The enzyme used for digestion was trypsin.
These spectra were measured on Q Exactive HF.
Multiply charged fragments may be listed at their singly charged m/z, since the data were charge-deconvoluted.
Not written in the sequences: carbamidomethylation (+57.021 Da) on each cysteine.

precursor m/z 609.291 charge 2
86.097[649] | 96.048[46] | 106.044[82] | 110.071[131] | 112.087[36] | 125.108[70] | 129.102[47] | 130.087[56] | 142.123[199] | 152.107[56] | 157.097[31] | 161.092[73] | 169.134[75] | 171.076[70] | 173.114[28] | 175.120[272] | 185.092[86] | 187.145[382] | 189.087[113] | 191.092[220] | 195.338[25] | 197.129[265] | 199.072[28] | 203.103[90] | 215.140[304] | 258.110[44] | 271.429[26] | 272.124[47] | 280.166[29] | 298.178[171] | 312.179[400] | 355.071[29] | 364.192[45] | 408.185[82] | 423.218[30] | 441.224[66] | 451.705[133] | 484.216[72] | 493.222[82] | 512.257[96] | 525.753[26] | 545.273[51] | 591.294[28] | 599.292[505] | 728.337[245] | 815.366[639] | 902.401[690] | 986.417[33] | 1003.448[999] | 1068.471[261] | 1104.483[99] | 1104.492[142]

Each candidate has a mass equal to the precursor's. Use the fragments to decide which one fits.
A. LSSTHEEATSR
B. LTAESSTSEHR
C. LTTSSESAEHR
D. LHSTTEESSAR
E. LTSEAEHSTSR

Answer C: LTTSSESAEHR. A count of matched b and y ions gives 2 for A, 6 for B, 13 for C, 3 for D and 4 for E.

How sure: 99%
Peak assignments: y9 1003.448, y8 902.401, imm L/I 86.097, y7 815.366, y5 599.292, y2 312.179, a2 187.145, b2 215.140, y1 175.120, b2-H2O 197.129, y6 728.337, b3-H2O 298.178, y10 1104.492, y8++ 451.705, imm H 110.071, internal-TS 189.087, y4 512.257, internal-TT 203.103, internal-TT-H2O 185.092, y9-H2O++ 493.222, y7++ 408.185, internal-TS-CO 161.092, internal-TS-H2O 171.076, y3 441.224, imm R-NH3 112.087, y9-NH3 986.417, y3-H2O 423.218